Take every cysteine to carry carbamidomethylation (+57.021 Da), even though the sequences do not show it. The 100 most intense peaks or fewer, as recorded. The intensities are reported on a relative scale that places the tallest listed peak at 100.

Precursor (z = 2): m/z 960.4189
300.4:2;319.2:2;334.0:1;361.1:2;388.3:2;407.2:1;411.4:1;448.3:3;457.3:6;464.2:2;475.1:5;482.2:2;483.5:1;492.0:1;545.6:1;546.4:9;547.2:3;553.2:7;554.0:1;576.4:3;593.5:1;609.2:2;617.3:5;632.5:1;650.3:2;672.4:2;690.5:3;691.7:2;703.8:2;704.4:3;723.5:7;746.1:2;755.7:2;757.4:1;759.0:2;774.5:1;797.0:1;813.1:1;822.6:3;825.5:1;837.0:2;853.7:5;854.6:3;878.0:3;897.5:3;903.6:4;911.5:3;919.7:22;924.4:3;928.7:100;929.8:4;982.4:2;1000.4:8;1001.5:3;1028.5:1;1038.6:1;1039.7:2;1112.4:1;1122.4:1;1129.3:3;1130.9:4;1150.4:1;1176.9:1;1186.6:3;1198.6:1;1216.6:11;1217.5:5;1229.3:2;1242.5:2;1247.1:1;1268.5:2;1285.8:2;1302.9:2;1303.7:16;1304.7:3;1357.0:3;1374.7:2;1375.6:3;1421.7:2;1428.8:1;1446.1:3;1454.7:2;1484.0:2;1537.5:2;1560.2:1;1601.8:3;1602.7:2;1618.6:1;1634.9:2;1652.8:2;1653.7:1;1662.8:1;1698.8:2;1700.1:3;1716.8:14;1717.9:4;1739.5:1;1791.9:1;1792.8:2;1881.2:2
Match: [Formyl]-LAM[Oxidation]DAASSEFYNKEDGK
Posterior probability: 85%
Chemical formula: C81H122N20O32S
Monoisotopic mass: 1918.8255 Da
Precursor error: -1.2 ppm
Matched intensity: 34%
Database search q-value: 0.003
Protein match: Enolase (eno, P37869)
Location: 239-255
Stretches of unproven order: L1-D4, S8-E9, G16-K17
Fragment assignments:
319.2: y3
448.3: y4
457.3: b4-H2O
475.1: b4
546.4: b5
547.2: b5 13C
576.4: y5
609.2: y10++
617.3: b6
690.5: y6
704.4: b7
723.5: y13++
853.7: y7
982.4: y8-H2O
1000.4: y8
1001.5: y8 13C
1216.6: y10
1217.5: y10 13C
1303.7: y11
1304.7: y11 13C
1454.7: b13-H2O
1601.8: b14
1602.7: b14 13C
1698.8: b15-H2O
1716.8: b15
1717.9: b15 13C

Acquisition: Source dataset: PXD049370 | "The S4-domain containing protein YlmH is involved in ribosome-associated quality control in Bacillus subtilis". In terms of species, the sample is from Bacillus subtilis subsp. subtilis str. 168. The sample: strain: 168; material: cells; medium: LB; extract: anti-FLAG affinity pull-down, in-gel tryptic digest. Digested with trypsin. Instrument used: Q Exactive Plus. Fragment m/z values are accurate only to about 0.5.